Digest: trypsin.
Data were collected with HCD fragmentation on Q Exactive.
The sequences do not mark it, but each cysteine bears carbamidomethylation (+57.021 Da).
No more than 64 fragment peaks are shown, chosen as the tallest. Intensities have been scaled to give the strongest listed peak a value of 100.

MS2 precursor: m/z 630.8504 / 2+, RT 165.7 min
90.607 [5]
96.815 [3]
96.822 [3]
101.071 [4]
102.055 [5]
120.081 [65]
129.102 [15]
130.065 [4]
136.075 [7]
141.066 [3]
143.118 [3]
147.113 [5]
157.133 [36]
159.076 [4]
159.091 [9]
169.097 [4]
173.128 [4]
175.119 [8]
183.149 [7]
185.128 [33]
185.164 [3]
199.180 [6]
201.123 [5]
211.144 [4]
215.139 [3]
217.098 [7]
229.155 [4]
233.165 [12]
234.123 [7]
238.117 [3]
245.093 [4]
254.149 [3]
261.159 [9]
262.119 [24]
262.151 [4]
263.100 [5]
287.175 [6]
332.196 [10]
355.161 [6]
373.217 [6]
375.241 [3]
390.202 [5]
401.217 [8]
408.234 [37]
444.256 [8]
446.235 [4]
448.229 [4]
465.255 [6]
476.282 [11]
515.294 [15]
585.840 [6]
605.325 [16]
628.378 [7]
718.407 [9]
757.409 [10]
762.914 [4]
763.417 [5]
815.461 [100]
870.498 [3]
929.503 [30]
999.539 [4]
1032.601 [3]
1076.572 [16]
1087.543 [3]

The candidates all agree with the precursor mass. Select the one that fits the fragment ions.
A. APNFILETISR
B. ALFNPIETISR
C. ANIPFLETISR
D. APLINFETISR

ALFNPIETISR (B).

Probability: 0.99
What each peak is:
102.055  E immonium
120.081  F immonium
157.133  a2
173.128  internal IS-CO
175.119  y1
183.149  internal PI-CO
185.128  b2
201.123  internal IS
211.144  internal PI
215.139  internal TI
233.165  internal LF-CO
234.123  internal FN-CO
261.159  internal LF
262.119  internal FN
262.151  y2
332.196  b3
408.234  y7(2+)
446.235  b4
465.255  y8(2+)
476.282  y4
605.325  y5
718.407  y6
815.461  y7
929.503  y8
1076.572  y9